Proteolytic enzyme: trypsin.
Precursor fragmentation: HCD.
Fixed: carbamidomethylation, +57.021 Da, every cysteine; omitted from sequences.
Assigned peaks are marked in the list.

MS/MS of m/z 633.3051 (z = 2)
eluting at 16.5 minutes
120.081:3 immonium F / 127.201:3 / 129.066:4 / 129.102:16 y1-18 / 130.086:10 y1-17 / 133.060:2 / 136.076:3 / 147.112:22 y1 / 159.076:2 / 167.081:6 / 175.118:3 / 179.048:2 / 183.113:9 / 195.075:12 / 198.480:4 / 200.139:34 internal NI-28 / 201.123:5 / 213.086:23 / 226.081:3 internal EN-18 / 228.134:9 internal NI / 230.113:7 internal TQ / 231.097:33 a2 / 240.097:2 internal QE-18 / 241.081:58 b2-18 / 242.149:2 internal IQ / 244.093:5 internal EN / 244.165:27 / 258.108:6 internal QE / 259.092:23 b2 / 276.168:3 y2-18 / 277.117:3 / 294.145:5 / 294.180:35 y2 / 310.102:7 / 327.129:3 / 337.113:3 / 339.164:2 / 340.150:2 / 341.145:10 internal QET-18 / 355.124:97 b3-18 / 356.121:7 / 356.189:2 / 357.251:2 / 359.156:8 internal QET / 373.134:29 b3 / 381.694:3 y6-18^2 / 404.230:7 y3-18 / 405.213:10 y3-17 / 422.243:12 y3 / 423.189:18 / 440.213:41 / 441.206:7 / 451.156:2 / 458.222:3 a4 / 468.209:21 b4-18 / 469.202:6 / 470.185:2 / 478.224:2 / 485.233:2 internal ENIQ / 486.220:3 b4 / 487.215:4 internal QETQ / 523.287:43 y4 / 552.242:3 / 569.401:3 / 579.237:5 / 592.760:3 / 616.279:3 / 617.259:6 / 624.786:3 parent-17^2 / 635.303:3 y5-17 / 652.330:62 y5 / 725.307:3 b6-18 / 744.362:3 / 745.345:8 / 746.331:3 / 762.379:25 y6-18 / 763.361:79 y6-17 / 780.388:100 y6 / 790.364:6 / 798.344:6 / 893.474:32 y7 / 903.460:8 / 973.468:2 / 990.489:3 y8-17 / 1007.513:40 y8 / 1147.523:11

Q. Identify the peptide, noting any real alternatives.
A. EENIQETQFK
Match confidence: 99%

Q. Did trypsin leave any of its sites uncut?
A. It has none.

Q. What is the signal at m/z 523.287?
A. For m/z 523.287, the assignment is y4: the last 4 residues (TQFK), charge 1+.

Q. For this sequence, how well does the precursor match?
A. Taking 633.3040 as the calculated m/z, the error equals +1.7 ppm.